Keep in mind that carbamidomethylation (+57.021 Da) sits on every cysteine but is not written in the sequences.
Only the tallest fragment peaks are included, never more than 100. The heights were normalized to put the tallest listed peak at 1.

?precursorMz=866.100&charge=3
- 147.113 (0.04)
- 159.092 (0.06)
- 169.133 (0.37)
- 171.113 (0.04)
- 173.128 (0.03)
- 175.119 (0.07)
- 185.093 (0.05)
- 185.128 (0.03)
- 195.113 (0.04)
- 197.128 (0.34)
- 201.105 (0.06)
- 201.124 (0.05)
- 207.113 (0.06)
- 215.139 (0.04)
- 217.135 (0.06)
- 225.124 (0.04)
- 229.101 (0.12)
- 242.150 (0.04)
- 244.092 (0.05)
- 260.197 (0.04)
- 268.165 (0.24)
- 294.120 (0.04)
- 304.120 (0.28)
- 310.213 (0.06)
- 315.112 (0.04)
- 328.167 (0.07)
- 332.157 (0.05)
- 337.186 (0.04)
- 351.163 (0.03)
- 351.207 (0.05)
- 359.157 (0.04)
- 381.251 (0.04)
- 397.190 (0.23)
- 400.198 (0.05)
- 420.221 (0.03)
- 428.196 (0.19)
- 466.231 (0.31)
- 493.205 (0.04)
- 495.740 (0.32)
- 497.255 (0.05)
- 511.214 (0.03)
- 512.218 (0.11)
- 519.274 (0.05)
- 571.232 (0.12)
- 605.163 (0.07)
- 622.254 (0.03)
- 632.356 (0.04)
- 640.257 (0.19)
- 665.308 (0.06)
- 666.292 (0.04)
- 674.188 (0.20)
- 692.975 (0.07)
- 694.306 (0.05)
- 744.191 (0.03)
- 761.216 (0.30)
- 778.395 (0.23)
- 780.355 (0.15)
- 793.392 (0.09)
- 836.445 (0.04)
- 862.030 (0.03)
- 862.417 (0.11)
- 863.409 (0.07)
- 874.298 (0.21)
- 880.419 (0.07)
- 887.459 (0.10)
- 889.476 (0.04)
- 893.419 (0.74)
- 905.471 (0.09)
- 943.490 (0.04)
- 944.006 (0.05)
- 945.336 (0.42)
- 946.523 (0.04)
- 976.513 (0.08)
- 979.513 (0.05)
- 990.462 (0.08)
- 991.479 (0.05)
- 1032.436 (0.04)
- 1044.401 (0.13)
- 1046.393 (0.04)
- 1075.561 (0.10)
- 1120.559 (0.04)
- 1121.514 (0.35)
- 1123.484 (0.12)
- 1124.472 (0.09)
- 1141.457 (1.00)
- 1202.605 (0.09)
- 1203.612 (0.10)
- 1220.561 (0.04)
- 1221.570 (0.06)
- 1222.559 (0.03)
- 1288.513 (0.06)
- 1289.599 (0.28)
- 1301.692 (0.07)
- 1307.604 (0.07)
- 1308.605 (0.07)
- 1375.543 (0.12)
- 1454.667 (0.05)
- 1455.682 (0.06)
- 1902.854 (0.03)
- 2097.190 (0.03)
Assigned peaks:
147.113 → y1
260.197 → y2
1202.605 → y11
1301.692 → y12
836.445 → y15++
225.124 → b2
511.214 → b5
640.257 → b6
207.113 → b2-H2O
493.205 → b5-H2O
622.254 → b6-H2O
197.128 → a2
1203.612 → y11 13C
Best hit: [Gln->pyro-Glu]-QLGDNEAITQEIVGSAHLENYALK (prob. 90%)
Modifications: cyclisation to pyroglutamate on the N-terminus
Chemical formula: C113H178N30O40
Theoretical neutral mass: 2595.2817 Da
Share of listed intensity explained: 10%

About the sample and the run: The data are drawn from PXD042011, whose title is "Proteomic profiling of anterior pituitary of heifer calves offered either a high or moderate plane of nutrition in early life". The origin of the sample is Bos taurus. The sample: material: anterior pituitary; time: 21 weeks of age. The protease used was trypsin. Mass spectrometer: Q Exactive HF. Fragmentation method: HCD.